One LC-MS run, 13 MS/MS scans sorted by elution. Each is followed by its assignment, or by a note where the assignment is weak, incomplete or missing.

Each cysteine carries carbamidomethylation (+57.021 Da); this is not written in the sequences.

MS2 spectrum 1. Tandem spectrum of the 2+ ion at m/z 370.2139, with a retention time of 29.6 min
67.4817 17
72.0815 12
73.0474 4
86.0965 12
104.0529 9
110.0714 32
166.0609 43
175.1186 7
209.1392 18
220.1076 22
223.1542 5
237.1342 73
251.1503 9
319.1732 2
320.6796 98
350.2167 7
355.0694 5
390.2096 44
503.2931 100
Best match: VHLASGR 0.90
Peak labels:
mz,ion
72.08,immonium V
86.10,immonium L/I
110.07,immonium H
175.12,y1
209.14,a2
223.15,HL-CO internal
237.13,b2
251.15,HL internal
319.17,y3
320.68,y6 2+
350.22,b3
390.21,y4
503.29,y5

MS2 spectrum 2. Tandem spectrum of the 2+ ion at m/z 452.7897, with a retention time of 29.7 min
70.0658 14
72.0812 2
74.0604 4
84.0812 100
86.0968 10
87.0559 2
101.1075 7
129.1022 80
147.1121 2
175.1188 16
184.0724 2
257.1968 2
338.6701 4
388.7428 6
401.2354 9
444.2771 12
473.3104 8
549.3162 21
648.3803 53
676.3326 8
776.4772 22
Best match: KKVFVQR 0.85
Peak labels:
mz,ion
72.08,immonium V
84.08,immonium K-NH3
101.11,a1
175.12,y1
257.20,b2
388.74,y6 2+
444.28,precursor-NH3 2+
549.32,y4
648.38,y5
776.48,y6

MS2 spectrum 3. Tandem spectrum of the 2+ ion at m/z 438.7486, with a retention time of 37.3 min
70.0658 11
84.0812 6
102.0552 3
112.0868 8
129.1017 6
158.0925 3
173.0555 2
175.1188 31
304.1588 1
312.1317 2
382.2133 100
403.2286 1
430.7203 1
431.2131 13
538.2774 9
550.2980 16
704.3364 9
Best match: no confident match

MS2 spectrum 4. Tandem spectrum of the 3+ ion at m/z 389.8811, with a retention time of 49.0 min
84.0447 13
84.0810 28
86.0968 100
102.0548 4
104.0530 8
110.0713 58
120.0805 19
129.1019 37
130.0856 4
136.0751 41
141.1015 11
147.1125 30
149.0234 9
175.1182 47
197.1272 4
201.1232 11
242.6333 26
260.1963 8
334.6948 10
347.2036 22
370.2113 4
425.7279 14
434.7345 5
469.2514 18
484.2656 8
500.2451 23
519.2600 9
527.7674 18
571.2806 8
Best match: LWEAHEVKR 0.75
Peak labels:
mz,ion
84.04,immonium E-H2O
84.08,immonium K-NH3
86.10,immonium L/I
102.05,immonium E
110.07,immonium H
175.12,y1
334.69,y5 2+
370.21,y6 2+
425.73,y7-H2O 2+
434.73,y7 2+
500.25,b4
519.26,y8-NH3 2+
527.77,y8 2+

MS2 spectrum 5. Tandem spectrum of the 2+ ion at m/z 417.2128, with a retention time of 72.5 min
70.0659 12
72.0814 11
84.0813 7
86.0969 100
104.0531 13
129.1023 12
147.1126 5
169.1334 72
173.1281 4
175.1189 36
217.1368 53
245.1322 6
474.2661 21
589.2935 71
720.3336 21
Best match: LMDAIDR 0.85
Peak labels:
mz,ion
86.10,immonium L/I
104.05,immonium M
175.12,y1
217.14,a2
245.13,b2
474.27,y4
589.29,y5
720.33,y6

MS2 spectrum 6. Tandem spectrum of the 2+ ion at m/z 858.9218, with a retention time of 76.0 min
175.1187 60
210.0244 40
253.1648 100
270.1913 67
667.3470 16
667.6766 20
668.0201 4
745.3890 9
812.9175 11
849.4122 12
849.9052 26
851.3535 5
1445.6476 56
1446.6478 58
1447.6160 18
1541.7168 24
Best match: unidentified

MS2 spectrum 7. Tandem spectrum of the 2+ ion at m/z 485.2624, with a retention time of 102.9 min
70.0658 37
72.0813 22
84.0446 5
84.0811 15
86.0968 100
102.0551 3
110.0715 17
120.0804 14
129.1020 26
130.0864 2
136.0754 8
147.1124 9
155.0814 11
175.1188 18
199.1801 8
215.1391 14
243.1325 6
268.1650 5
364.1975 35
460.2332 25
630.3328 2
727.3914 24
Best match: LEPGLPMGR 0.55 or LEPGIPMGR 0.20
Peak labels under the best match:
mz,ion
70.07,immonium P
84.04,immonium E-H2O
86.10,immonium L/I
102.06,immonium E
155.08,PG internal
175.12,y1
215.14,a2
243.13,b2
268.17,PGL internal
364.20,y7 2+
460.23,y4
630.33,y6
727.39,y7

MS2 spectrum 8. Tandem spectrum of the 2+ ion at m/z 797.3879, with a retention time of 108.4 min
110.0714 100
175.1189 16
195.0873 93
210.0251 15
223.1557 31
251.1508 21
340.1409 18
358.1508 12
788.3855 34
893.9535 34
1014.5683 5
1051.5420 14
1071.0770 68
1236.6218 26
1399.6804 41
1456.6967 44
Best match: HGYGQSAEAIEYIR 0.90
Peak labels:
mz,ion
110.07,immonium H
175.12,y1
195.09,b2
340.14,b3-H2O
358.15,b3
788.39,precursor-H2O 2+
1051.54,y9
1236.62,y11
1399.68,y12
1456.70,y13

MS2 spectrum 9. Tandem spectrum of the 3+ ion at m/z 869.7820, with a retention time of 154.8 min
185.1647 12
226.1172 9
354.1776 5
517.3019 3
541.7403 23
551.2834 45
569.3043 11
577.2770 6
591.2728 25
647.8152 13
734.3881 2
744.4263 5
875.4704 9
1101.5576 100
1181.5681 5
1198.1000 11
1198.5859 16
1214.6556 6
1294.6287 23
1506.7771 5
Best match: VLPQQSKPGEDDVLPEMVQGEALK 0.60 or VLPQQSKPGEDDVLPEMAQGEVLK 0.25
Peak labels under the best match:
mz,ion
185.16,a2
226.12,PQ internal
354.18,PQQ internal
517.30,y5
551.28,y10 2+
569.30,PQQSK internal
647.82,b12 2+
744.43,y7
875.47,y8
1101.56,y10
1198.10,y22 2+
1214.66,y11
1294.63,b12
1506.78,b14

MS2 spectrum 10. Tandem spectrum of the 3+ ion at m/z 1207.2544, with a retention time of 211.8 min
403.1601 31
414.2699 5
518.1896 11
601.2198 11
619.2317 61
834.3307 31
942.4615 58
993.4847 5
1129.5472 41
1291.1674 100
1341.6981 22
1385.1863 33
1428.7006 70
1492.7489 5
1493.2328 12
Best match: QYQDTQSSTPLLCLTPTRYDISCQSVYGPLK 0.90
Peak labels:
mz,ion
403.16,b3-NH3
414.27,y4
518.19,b4-NH3
619.23,b5-NH3
834.33,b7-NH3
942.46,y16 2+
1129.55,y19 2+
1291.17,y22 2+
1341.70,y23 2+
1385.19,y24 2+
1428.70,y25 2+
1492.75,y26 2+

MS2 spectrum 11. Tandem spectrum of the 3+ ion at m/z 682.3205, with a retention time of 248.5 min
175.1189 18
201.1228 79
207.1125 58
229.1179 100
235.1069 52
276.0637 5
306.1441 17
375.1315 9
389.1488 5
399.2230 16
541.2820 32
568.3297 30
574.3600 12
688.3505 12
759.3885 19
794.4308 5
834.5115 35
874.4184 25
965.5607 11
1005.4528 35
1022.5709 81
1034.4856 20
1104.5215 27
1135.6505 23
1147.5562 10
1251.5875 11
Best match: no peptide assigned
Several fragments fit a peptide of similar m/z: DLLGMFIGELKK, charge 2, m/z 682.39; its peaks: b2 229.12, b4 399.22, y5 574.36, y7 834.51, y9 1022.57, y10 1135.65

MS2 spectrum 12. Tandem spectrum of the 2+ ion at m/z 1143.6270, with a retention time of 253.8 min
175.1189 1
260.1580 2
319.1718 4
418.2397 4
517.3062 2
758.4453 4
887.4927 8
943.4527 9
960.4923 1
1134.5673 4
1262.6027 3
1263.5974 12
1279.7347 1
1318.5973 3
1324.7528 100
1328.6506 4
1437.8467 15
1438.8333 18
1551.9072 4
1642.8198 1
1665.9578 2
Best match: no peptide assigned

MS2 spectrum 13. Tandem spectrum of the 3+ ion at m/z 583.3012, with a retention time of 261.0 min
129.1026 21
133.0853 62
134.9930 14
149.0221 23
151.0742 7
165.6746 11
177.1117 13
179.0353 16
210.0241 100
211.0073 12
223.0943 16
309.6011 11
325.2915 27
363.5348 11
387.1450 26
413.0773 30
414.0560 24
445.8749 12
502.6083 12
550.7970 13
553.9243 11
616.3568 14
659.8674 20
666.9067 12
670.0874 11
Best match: unknown

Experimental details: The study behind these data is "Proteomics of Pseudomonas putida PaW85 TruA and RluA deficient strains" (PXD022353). The sample analysed here came from Pseudomonas putida KT2440. Recorded for this sample: strain: PaW85 (KT2440 isogenic); material: whole cells; genotype: rluA deletion; medium: M9 glucose + casamino acids; time: mid-log phase. Protease for the digest: trypsin. Acquisition was done on LTQ Orbitrap XL.